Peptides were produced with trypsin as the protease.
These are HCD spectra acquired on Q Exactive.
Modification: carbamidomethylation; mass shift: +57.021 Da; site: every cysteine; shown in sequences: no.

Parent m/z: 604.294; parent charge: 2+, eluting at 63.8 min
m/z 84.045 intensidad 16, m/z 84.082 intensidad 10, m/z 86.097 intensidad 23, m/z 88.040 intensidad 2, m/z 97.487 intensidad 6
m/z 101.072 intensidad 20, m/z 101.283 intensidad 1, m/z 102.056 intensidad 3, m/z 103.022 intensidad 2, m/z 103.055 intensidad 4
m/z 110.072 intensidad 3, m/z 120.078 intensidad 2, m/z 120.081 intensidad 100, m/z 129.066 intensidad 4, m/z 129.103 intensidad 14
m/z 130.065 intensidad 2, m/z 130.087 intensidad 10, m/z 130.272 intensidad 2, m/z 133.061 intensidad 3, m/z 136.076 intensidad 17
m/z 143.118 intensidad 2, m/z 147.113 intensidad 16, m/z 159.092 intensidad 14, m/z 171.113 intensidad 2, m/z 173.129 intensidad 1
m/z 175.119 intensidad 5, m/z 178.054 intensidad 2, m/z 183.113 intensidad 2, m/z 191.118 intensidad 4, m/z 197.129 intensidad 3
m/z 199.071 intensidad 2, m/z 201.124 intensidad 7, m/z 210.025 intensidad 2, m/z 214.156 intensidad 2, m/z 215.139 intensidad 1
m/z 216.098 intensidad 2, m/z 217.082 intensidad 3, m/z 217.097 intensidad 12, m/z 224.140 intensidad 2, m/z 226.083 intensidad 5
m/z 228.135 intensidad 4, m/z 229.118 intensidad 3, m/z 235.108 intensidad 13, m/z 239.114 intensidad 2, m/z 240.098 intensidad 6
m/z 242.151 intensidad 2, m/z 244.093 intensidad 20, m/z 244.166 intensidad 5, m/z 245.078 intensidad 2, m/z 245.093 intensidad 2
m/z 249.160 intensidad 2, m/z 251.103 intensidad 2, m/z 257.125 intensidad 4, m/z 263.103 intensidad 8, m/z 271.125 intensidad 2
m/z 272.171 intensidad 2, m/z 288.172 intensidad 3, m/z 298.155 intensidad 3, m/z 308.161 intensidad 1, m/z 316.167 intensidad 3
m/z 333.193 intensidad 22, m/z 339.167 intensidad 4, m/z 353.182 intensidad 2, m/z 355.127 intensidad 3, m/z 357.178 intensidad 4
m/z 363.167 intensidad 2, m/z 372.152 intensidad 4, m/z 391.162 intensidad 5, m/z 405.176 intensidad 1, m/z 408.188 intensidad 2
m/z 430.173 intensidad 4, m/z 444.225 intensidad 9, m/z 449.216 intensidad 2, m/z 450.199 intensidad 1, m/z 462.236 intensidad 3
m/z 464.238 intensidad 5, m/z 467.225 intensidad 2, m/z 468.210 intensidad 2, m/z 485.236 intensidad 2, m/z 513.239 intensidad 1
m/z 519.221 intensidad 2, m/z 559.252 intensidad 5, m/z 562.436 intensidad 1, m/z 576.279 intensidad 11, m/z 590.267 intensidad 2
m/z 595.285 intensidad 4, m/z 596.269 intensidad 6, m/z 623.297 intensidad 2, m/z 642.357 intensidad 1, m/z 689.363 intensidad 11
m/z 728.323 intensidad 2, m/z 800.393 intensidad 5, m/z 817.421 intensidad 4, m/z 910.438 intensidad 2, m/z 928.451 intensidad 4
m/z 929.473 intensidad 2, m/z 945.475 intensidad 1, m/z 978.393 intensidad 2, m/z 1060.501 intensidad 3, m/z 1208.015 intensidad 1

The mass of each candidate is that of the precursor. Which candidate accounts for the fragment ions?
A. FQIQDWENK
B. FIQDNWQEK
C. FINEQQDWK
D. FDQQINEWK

Choose D, FDQQINEWK. Matched b and y ions stand at 3 for A, 2 for B, 4 for C and 11 for D.

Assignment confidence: 99%
Fragment ions:
- y1, 147.113
- y2, 333.193
- y3, 462.236
- y4, 576.279
- y5, 689.363
- y6, 817.421
- y7, 945.475
- y8, 1060.501
- b2, 263.103
- b3, 391.162
- b4, 519.221
- y1-H2O, 129.103
- y1-NH3, 130.087
- y2-NH3, 316.167
- y3-H2O, 444.225
- y4-NH3, 559.252
- y6-NH3, 800.393
- y7-NH3, 928.451
- y7-H2O++, 464.238
- b2-H2O, 245.093
- a2, 235.108
- a3, 363.167
- precursor-H2O++, 595.285
- internal-QI-CO, 214.156
- internal-DQ-CO, 216.098
- internal-IN, 228.135
- internal-QI, 242.151
- internal-DQ, 244.093
- internal-QQ, 257.125
- internal-INE-H2O, 339.167
- internal-INE, 357.178
- internal-DQQ, 372.152
- internal-NEW, 430.173
- internal-DQQI, 485.236
- immonium E-H2O, 84.045
- immonium K-NH3, 84.082
- immonium L/I, 86.097
- immonium D, 88.040
- immonium Q, 101.072
- immonium E, 102.056
- immonium F, 120.081
- immonium W, 159.092